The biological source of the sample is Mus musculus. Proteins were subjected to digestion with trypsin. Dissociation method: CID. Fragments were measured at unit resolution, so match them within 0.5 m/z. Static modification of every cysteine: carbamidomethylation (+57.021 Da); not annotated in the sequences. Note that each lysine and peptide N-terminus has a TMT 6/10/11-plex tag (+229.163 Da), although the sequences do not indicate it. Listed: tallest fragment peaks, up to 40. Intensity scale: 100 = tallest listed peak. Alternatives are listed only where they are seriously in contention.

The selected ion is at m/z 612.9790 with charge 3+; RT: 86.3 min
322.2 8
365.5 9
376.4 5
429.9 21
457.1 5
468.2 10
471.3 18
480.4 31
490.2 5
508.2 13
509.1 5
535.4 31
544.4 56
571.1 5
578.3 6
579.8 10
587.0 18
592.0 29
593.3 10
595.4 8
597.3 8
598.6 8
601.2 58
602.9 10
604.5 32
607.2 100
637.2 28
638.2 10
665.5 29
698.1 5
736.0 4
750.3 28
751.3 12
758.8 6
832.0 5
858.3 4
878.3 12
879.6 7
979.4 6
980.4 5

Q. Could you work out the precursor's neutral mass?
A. The value is 1835.915 Da, the product of (m/z − 1.00728) and 3.

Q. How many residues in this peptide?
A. 12 residues in total.

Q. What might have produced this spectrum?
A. HTFNETQIEWFR 99%

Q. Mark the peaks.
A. 322.2: y2, 429.9: b5^2, 468.2: b2, 471.3: b6-H2O^2, 480.4: b6^2, 508.2: y3, 509.1: y3 M+1, 535.4: b7-H2O^2, 544.4: b7^2, 597.3: b3-H2O, 601.2: b8^2, 602.9: y9-H2O^2, 607.2: precursor-H2O^3, 637.2: y4, 638.2: y4 M+1, 665.5: b9^2, 736.0: y11^2, 750.3: y5, 751.3: y5 M+1, 758.8: b10^2, 832.0: b11^2, 858.3: b5, 878.3: y6, 979.4: y7

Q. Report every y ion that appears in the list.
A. y2, y3, y4, y5, y6, y7 and y11.

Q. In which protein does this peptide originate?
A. Aconitate hydratase, mitochondrial (Aco2, Q99KI0), residues 756 to 767.

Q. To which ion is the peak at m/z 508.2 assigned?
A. The ion y3 gives the peak at m/z 508.2; it corresponds to the last 3 residues (WFR), charge 1+.

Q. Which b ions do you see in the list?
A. b2, b5, b6, b7, b8, b9, b10 and b11.